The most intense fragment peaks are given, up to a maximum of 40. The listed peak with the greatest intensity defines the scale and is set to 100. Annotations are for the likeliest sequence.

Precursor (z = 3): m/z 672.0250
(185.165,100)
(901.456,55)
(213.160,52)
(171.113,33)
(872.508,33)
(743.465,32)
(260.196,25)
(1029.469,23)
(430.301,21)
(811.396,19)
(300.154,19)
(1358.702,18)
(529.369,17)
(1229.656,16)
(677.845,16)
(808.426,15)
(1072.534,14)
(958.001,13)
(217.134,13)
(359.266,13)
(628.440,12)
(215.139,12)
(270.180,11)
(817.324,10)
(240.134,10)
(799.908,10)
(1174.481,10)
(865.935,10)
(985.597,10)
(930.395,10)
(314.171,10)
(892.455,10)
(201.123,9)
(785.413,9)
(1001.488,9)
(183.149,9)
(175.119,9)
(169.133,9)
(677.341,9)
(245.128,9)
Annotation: 260.20 (y2+); 359.27 (y3+); 430.30 (y4+); 529.37 (y5+); 628.44 (y6+); 743.47 (y7+); 872.51 (y8+); 985.60 (y9+); 1229.66 (y11+); 1358.70 (y12+); 808.43 (y14++); 865.94 (y15++); 901.46 (y16++); 958.00 (y17++); 213.16 (b2+); 785.41 (b7+); 1029.47 (b9+); 799.91 (y14-NH3++); 892.46 (y16-H2O++); 185.17 (a2+); 171.11 (int. VA); 270.18 (int. VVA); 300.15 (int. LAD); 314.17 (int. DVV)
Candidate: VLADEKEDELEDVVAVLK
Conf.: firm
Formula: C88H148N20O33; Mass error: +0.7 ppm; Explained intensity: 76%; Bonds covered: 14 of 17; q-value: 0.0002; Protein match: Myo-inositol-1-phosphate synthase GAPDH-like domain-containing protein (aq_1763, O67641); Position in protein: 111-128; Organism: Aquifex aeolicus; Precursor neutral mass: 2013.053 Da; Order not shown by the fragments: E5-K6, D8-E9, L17-K18

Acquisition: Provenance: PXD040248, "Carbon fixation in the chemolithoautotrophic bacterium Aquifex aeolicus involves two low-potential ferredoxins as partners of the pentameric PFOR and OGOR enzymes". This sample is of Aquifex aeolicus origin. Recorded for this sample: strain: VF5; material: cells; medium: SME mineral medium with thiosulfate under H2/CO2; time: late exponential phase; extract: total protein extract (5% SDS), S-Trap digestion. Enzyme used for proteolysis: trypsin. Instrument = Q Exactive; fragmentation = HCD.